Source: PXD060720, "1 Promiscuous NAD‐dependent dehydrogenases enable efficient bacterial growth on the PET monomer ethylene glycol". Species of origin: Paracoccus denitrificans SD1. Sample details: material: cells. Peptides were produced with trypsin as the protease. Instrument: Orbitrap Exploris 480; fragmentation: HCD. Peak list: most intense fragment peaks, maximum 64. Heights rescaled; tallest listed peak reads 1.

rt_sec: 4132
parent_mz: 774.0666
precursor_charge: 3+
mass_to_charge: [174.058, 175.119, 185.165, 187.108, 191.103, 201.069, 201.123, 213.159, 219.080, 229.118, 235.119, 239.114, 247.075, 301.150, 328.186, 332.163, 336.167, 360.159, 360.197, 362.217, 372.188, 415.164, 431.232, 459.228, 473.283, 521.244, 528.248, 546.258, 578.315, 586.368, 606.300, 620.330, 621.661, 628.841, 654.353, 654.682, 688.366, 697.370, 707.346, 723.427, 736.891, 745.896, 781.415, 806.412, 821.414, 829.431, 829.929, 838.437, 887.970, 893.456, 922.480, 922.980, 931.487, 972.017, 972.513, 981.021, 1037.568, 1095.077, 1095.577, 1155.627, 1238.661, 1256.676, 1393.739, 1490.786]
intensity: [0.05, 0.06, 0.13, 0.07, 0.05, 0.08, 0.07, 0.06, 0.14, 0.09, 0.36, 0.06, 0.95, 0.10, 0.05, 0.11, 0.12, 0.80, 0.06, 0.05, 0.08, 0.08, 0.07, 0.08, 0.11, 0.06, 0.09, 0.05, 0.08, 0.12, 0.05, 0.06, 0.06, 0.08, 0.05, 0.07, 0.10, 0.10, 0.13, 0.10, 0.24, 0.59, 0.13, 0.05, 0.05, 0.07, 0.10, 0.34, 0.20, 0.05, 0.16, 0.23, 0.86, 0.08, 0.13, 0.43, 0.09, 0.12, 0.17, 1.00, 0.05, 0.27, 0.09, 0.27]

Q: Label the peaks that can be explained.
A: 1155.627: y10+ | 247.075: b2+ | 931.487: y17++ | 360.159: b3+ | 745.896: y13++ | 981.021: y18++ | 235.119: internal PH | 838.437: y15++ | 1256.676: y11+ | 1490.786: y13+ | 736.891: y13-H2O++ | 922.980: y17-NH3++ | 887.970: y16++ | 1095.577: y20++ isotope | 922.480: y17-H2O++ | 219.080: a2+ | 972.513: y18-NH3++ | 781.415: y14++ | 185.165: internal IV-CO | 586.368: y5+ | 1095.077: y20++ | 336.167: internal PHT | 332.163: a3+ | 473.283: y4+ | 688.366: y12-H2O++ | 829.929: y15-NH3++ | 723.427: y6+ | 301.150: internal SVN | 697.370: y12++ | 528.248: b5-H2O+ | 1037.568: y19++ | 229.118: internal DI | 1393.739: y12+ | 372.188: internal SVNA | 972.017: y18-H2O++ | 578.315: y10++ | 628.841: y11++ | 459.228: b4+ | 187.108: internal VS | 431.232: a4+ | 829.431: y15-H2O++ | 654.682: y18+++ isotope | 201.123: internal DI-CO | 213.159: internal IV | 175.119: y1+ | 620.330: y11-NH3++ | 360.197: y3+ | 239.114: internal HT | 1238.661: y11-H2O+ | 362.217: y6++ | 328.186: internal DIV | 546.258: b5+ | 654.353: y18+++

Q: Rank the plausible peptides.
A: MDIVSVNAPHTPSTFHLLNAR, probability 0.99